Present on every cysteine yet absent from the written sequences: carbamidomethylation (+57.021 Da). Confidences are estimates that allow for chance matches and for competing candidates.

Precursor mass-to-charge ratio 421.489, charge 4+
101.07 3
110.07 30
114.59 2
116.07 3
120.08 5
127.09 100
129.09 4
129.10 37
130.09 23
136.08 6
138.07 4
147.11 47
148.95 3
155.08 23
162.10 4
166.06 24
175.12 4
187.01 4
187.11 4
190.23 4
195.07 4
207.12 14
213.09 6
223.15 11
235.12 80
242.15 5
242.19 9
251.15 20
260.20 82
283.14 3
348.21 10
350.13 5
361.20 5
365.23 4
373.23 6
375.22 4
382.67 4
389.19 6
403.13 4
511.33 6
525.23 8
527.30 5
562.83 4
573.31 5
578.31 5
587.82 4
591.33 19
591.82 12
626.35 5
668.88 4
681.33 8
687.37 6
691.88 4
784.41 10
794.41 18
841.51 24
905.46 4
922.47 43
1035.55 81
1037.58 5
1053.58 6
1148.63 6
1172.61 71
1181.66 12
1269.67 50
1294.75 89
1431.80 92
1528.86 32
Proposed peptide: GPPHLQIRPPSQDLK
Match confidence: 0.99
Not ruled out: none close
Formula: C75H123N23O21 | Share of listed intensity explained: 63% | Bond coverage: 10 of 14 | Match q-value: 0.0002 | Residues whose order the peaks leave open: G1-P2, I7-R8, P10-Q12
Peak identities: imm Q = 101.07; imm H = 110.07; a2 = 127.09; y1-H2O = 129.10; y1-NH3 = 130.09; y1 = 147.11; b2 = 155.08; PH-CO internal = 207.12; HL-CO internal = 223.15; PH internal = 235.12; LQ internal = 242.15; y2-H2O = 242.19; HL internal = 251.15; y2 = 260.20; PHL internal = 348.21; a4 = 361.20; y3 = 375.22; b4 = 389.19; LQIR internal = 511.33; PPSQD internal = 525.23; y9++ = 527.30; PPHLQ internal = 573.31; y10++ = 591.33; y6 = 687.37; y7 = 784.41; y10 = 1181.66; y11 = 1294.75; y12 = 1431.80; y13 = 1528.86

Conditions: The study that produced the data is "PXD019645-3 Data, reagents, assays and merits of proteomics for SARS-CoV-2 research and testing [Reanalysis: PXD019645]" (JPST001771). Experimental condition: material: cells. Digestion of the proteins employed trypsin. Instrument used: Orbitrap Fusion Lumos.